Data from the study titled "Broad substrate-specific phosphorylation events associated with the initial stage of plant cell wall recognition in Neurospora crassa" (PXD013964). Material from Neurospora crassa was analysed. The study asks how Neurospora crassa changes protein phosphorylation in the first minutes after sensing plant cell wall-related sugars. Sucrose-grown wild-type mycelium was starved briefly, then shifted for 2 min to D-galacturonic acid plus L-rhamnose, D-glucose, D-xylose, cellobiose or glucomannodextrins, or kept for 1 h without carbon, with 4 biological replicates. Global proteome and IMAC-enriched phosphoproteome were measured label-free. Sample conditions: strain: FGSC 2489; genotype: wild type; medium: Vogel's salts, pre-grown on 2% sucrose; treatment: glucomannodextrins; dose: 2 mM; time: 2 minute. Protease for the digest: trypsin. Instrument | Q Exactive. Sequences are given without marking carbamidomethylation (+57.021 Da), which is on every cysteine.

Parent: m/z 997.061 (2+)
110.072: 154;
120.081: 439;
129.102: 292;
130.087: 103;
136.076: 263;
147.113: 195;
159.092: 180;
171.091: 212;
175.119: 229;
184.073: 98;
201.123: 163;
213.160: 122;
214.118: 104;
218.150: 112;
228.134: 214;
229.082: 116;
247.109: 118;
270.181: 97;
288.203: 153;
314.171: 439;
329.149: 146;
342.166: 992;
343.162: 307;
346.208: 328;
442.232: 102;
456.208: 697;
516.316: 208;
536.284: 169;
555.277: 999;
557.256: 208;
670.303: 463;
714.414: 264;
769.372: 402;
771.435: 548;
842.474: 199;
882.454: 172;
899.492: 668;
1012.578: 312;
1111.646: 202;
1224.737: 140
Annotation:
mz,ion
147.113,y1+ +K
218.150,y2+ +A
346.208,y4+ +GA
516.316,y6+ +GL
714.414,y8+ +PT
771.435,y9+ +G
842.474,y10+ +A
899.492,y11+ +G
1012.578,y12+ +I
1111.646,y13+ +V
1224.737,y14+ +L
229.082,b2+ +[+42.0106]-AD
342.166,b3+ +I
456.208,b4+ +N
555.277,b5+ +V
670.303,b6+ +D
769.372,b7+ +V
882.454,b8+ +L
129.102,y1-H2O+
130.087,y1-NH3+
201.123,y2-NH3+
314.171,a3+
213.160,int. VL
214.118,int. NV
228.134,int. IN
270.181,int. VIG
343.162,int. DIN
442.232,int. DINV
Interpretation: [+42.0106]-ADINVDVLVIGAGPTGLGAAK - 0.90
Chemical formula: C88H149N23O29
Matched intensity: 79%
Observed mass: 1992.107 Da